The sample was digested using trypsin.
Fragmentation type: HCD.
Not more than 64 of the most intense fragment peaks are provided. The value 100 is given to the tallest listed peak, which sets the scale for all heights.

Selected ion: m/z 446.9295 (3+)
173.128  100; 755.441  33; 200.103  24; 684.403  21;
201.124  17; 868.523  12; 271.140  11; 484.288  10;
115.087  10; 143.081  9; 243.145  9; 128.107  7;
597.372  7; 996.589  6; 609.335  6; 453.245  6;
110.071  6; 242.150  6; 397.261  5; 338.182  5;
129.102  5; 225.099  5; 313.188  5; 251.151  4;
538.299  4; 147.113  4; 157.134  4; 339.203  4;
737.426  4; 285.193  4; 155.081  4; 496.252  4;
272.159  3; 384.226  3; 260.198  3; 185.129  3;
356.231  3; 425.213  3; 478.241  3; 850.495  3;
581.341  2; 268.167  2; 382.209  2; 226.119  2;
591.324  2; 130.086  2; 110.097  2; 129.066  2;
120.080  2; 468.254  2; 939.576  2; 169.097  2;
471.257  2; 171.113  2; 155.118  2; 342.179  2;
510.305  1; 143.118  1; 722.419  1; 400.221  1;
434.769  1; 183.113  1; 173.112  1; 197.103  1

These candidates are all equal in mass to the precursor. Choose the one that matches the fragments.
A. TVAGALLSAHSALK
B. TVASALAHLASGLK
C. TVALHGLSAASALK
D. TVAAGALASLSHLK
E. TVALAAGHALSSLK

Option D, TVAAGALASLSHLK.

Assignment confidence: 99%
Peaks accounted for: 173.128 (a2), 755.441 (y7), 200.103 (internal-AAG), 684.403 (y6), 201.124 (b2), 868.523 (y8), 271.140 (internal-AAGA), 484.288 (y4), 115.087 (internal-AA-CO), 143.081 (internal-AA), 597.372 (y5), 996.589 (y10), 453.245 (b6-H2O), 110.071 (H immonium), 242.150 (internal-VAA), 397.261 (y3), 338.182 (internal-LSH), 129.102 (y1-H2O), 225.099 (internal-SH), 313.188 (internal-AGAL), 251.151 (internal-HL), 147.113 (y1), 157.134 (internal-AL-CO), 737.426 (y7-H2O), 272.159 (b3), 260.198 (y2), 185.129 (internal-AL), 425.213 (internal-SLSH), 382.209 (b5-H2O), 130.086 (y1-NH3), 129.066 (internal-AG), 939.576 (y9), 471.257 (b6), 171.113 (internal-VA), 143.118 (internal-VA-CO), 400.221 (b5), 434.769 (y8++), 183.113 (b2-H2O), 197.103 (internal-SH-CO)